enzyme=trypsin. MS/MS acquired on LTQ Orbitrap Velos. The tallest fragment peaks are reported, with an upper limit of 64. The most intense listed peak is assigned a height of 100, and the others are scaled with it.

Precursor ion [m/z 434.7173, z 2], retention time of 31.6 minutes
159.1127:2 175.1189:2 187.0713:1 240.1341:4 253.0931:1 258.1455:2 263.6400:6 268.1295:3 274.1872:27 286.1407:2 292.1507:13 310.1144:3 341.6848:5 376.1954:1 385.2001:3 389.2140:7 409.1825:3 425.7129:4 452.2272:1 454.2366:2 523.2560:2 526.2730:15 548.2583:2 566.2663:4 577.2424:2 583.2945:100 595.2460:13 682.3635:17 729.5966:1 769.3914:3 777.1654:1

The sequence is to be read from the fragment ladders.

The precursor ion at m/z 434.7173 carries charge 2+, so its neutral mass is 867.420 Da.

Series: y; read from: C-terminus; start: water plus a proton (19.018):
y1 175.1189: +156.1011 = R
y2 274.1872: +99.0683 = V
y3 389.2140: +115.0268 = D
y4 526.2730: +137.0590 = H
y5 583.2945: +57.0215 = G
y6 682.3635: +99.0690 = V
y7 769.3914: +87.0279 = S
Delta (MH+ - last y): 99.04 = G with the terminal +42.01

b fragments, read from the N-terminus, starting with one proton (1.007):
b 187.0713: +186.0640 = a gap (could be W, or A + D, or E + G, in either order)
b 286.1407: +99.0694 = V
b 595.2460: +309.1053 = an open gap
How far from the last b ion to MH+ minus water? 255.17 = a gap (could be R + V, in either order)

The matching peptide is [Acetyl]-GSVGHDVR; 867.420 Da is its calculated mass.

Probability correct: 0.99
Ion assignments:
- y1, 175.1189
- b2, 187.0713
- HD internal, 253.0931
- a3, 258.1455
- y4^2, 263.6400
- b3-H2O, 268.1295
- y2, 274.1872
- b3, 286.1407
- y5^2, 292.1507
- GHD internal, 310.1144
- y6^2, 341.6848
- y7-H2O^2, 376.1954
- y7^2, 385.2001
- y3, 389.2140
- VGHD internal, 409.1825
- prec-H2O^2, 425.7129
- y4, 526.2730
- y5-NH3, 566.2663
- y5, 583.2945
- b6, 595.2460
- y6, 682.3635
- y7, 769.3914